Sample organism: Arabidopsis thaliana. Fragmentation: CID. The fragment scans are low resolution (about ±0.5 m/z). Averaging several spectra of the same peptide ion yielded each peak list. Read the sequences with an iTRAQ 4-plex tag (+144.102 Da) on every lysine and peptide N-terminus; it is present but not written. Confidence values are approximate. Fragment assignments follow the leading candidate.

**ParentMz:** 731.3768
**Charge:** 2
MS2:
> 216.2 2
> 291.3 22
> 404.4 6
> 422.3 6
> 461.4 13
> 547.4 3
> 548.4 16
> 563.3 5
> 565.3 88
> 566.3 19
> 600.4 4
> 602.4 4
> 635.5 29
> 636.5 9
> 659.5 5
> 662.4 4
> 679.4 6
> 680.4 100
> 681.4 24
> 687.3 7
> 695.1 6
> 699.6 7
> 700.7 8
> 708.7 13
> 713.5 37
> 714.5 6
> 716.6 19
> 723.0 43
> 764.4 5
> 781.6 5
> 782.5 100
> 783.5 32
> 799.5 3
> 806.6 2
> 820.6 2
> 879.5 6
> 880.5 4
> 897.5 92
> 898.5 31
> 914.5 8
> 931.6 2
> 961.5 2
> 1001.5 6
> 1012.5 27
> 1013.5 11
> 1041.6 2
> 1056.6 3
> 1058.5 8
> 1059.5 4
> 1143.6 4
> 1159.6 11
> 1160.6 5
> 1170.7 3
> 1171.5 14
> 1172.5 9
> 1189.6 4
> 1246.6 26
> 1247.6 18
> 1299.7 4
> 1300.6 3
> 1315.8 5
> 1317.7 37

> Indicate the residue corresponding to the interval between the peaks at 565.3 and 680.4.
The distance between the peaks is 115.1, which fits the residue mass of aspartate (D), 115.0.

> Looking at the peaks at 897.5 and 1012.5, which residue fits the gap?
The spacing of 115.0 matches aspartate (D), whose residue mass is 115.0.

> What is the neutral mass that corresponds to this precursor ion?
Multiplying (m/z − 1.00728) by 2 gives a neutral mass of 1460.739 Da.

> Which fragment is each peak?
291.3  y1
404.4  y2
461.4  y3
548.4  y4
635.5  y5
782.5  y6
897.5  y7
1012.5  y8
1159.6  y9
1246.6  y10
216.2  b1
565.3  b4
680.4  b5
914.5  b7
1001.5  b8
1058.5  b9
1171.5  b10
764.4  y6-H2O
879.5  y7-H2O
547.4  b4-H2O
662.4  b5-H2O
422.3  a3
799.5  a6
1143.6  a10
566.3  b4 M+1
636.5  y5 M+1
681.4  b5 M+1
783.5  y6 M+1
898.5  y7 M+1
1013.5  y8 M+1
1059.5  b9 M+1
1160.6  y9 M+1
1172.5  b10 M+1
1247.6  y10 M+1

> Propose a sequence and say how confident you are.
ASFDDFSSGLK
Confidence in the match: firm
Not ruled out: n/a

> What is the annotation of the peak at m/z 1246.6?
The annotation at m/z 1246.6 is y10, which stands for the last 10 residues (SFDDFSSGLK), charge 1+.